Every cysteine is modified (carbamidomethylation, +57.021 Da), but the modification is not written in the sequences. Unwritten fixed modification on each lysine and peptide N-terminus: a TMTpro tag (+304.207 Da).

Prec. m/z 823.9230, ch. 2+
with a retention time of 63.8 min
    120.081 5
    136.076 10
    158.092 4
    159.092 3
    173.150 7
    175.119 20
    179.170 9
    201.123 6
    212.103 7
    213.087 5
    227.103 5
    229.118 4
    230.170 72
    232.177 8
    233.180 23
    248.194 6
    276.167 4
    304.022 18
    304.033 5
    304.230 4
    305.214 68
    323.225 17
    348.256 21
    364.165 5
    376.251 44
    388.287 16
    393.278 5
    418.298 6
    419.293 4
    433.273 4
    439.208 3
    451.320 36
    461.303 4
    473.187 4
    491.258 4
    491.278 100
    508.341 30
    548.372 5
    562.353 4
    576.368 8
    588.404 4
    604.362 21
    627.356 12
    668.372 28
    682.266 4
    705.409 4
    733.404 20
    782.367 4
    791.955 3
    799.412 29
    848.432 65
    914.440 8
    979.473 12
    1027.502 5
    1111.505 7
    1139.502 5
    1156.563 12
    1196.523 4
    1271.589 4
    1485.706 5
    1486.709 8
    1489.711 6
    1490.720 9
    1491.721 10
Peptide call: ADLEDMCGK
Est. probability: 99%
Modifications: only the fixed ones; Formula: C56[13C]14H117N13[15N]4O23S2; Calculated mass: 1645.8301 Da; Precursor mass error: +0.8 ppm; Share of listed intensity explained: 60%; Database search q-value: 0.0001; Protein: Xanthine dehydrogenase/oxidase (Xdh, P22985); Protein positions: 529-537; Species: Rattus norvegicus; Order not shown by the fragments: none
Peak assignments:
internal-DL-CO 201.12
internal-DL 229.12
tag ion 305.21
a1 348.26
b1 376.25
y1 451.32
internal-DLED 473.19
b2 491.28
y2 508.34
a3 576.37
b3 604.36
y3 668.37
a4 705.41
b4 733.40
y4 799.41
b5 848.43
y5 914.44
b6 979.47
a7 1111.51
b7 1139.50
y7 1156.56
b8 1196.52
y8 1271.59

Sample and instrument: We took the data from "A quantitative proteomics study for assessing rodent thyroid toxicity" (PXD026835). The sample is from Rattus norvegicus. Experimental condition: strain: Wistar (RjHan:WI), male; material: liver; fraction: 2. Digestion: trypsin. Fragmentation: HCD; instrument: Q Exactive HF.